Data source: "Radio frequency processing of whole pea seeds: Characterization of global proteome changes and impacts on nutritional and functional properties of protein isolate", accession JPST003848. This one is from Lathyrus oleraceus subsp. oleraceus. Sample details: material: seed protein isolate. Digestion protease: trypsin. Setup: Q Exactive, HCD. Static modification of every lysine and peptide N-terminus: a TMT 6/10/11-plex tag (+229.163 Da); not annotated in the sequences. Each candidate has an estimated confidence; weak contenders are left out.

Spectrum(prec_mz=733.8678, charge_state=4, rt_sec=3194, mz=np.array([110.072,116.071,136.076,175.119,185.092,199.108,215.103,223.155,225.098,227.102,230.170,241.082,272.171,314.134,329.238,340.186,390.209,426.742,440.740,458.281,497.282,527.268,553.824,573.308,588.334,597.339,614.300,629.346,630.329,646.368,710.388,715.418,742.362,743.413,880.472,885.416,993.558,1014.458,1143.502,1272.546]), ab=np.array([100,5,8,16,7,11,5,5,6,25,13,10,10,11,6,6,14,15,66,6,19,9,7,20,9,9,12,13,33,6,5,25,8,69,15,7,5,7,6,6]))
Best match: VEDGLHIISPELQEEEE[Methyl]QSHSQR
Probability correct: 0.85
Lower-ranked matches: none of these - 0.15
Modified residues: methylation on E17
Calculated mass: 2931.4413 Da
Error: +0.3 ppm
Share of listed intensity explained: 88%
Bond coverage: 19 of 22
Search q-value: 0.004
Observed mass: 2931.442 Da
Order not fixed by the main ion series: P10-E11, L12-Q13, S21-Q22
Marked peaks:
mz,ion
110.072,imm H
175.119,y1
185.092,internal-SP
199.108,internal-PE-CO
225.098,internal-SH
227.102,internal-PE
230.170,tag ion
314.134,internal-SPE
329.238,b1
340.186,internal-PEL
390.209,y3
440.740,b6++
458.281,b2
497.282,b7++
527.268,y4
553.824,b8++
573.308,b3
588.334,b9-H2O++
597.339,b9++
614.300,y5
630.329,b4
710.388,b11++
715.418,a5
742.362,y6
743.413,b5
880.472,b6
885.416,y7
993.558,b7
1014.458,y8
1143.502,y9
1272.546,y10